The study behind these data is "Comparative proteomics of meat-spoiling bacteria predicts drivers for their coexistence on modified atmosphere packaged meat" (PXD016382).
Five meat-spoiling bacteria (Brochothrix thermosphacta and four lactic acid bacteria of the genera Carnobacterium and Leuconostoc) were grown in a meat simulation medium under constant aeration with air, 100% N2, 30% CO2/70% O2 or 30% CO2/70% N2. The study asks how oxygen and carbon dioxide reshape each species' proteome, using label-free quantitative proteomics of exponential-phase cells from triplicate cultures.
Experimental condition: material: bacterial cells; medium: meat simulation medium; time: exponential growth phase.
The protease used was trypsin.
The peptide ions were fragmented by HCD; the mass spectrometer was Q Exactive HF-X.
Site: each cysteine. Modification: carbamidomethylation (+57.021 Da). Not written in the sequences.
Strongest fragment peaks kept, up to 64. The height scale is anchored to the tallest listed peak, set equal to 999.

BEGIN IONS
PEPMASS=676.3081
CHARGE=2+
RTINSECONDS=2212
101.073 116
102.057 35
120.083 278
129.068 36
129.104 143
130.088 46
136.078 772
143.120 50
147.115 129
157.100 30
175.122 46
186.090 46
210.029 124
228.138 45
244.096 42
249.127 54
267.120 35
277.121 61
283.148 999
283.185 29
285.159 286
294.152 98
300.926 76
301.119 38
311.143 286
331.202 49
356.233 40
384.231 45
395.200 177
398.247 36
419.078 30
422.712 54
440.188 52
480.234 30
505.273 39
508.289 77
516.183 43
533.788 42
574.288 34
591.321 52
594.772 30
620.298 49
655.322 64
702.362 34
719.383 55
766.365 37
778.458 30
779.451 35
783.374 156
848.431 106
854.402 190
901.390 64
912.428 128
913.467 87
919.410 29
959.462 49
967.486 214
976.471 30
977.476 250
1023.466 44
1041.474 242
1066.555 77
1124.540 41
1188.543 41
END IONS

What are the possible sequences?
1) YFEEQM[Oxidation]ITM[Oxidation]K: high

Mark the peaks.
{"a2": 283.15, "Y immonium": 136.08, "b2": 311.14, "F immonium": 120.08, "y8-CH4SO": 977.48, "y8": 1041.47, "y3": 395.20, "y1-H2O": 129.10, "y1": 147.12, "y7": 912.43, "Q immonium": 101.07, "y7-CH4SO": 848.43, "y2": 294.15, "y4": 508.29, "y5": 655.32, "internal FE": 277.12, "y6-CH4SO": 719.38, "internal FE-CO": 249.13, "y5-CH4SO": 591.32, "b3": 440.19, "y3-CH4SO": 331.20, "y1-NH3": 130.09, "y8-H2O": 1023.47, "y9": 1188.54, "y9-CH4SO": 1124.54, "y6-NH3": 766.37, "E immonium": 102.06, "y9^2": 594.77}

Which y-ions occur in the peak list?
y1, y2, y3, y4, y5, y7, y8 and y9.

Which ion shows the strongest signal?
m/z 283.148, ion a2, the first 2 residues (YF), charge 1+, minus CO.

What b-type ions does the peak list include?
b2 and b3.